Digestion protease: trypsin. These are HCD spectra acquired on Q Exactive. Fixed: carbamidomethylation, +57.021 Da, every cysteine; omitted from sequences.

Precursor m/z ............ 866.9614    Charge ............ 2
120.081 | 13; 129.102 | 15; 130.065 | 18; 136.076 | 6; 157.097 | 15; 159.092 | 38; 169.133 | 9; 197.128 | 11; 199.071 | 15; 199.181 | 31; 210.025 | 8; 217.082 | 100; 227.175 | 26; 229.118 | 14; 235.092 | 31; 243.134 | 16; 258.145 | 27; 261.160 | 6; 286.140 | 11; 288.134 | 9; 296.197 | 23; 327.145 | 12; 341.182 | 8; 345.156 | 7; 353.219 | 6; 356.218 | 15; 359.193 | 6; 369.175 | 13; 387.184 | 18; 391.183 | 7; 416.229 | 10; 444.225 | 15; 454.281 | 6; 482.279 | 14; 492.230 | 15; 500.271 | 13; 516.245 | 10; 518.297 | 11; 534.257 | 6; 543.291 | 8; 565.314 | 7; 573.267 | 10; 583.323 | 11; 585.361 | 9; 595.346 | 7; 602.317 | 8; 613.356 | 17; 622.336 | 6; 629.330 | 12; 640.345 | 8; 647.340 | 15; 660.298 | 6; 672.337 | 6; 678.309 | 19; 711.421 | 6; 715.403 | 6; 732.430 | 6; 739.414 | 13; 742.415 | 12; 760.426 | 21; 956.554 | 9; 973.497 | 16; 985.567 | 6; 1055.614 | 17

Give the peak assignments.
[(235.092, "y2 +ES"), (391.183, "y4 +GV"), (492.230, "y5 +T"), (678.309, "y6 +W"), (973.497, "y9 +PVV"), (227.175, "b2 +LL"), (356.218, "b3 +E"), (500.271, "b5 +SG"), (613.356, "b6 +L"), (760.426, "b7 +F"), (956.554, "b9 +PV"), (1055.614, "b10 +V"), (217.082, "y2-18"), (660.298, "y6-18"), (595.346, "b6-18"), (742.415, "b7-18"), (199.181, "a2"), (585.361, "a6"), (732.430, "a7"), (129.102, "int(GV-28)"), (157.097, "int(GV)"), (169.133, "int(PV-28)"), (197.128, "int(PV)"), (229.118, "int(VE)"), (243.134, "int(LE)"), (258.145, "int(SGL)"), (261.160, "int(LF)"), (286.140, "int(GVE)"), (288.134, "int(WT)"), (296.197, "int(PVV)"), (327.145, "int(WTG-18)"), (345.156, "int(WTG)"), (444.225, "int(VWTG)"), (482.279, "int(PVVW)"), (583.323, "int(PVVWT)"), (640.345, "int(PVVWTG)"), (120.081, "F immonium"), (159.092, "W immonium")]

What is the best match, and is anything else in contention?
1) LLESGLFPVVWTGVES (prob. 0.99)

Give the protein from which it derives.
Phytanoyl-CoA dioxygenase (PLOB_00041583, A0ABN8PDQ4), residues 267 to 282.

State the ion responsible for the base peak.
You are looking at y2-18 at m/z 217.082, which corresponds to the last 2 residues (ES), charge 1+ after loss of water.

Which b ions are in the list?
b2, b3, b5, b6, b7, b9 and b10.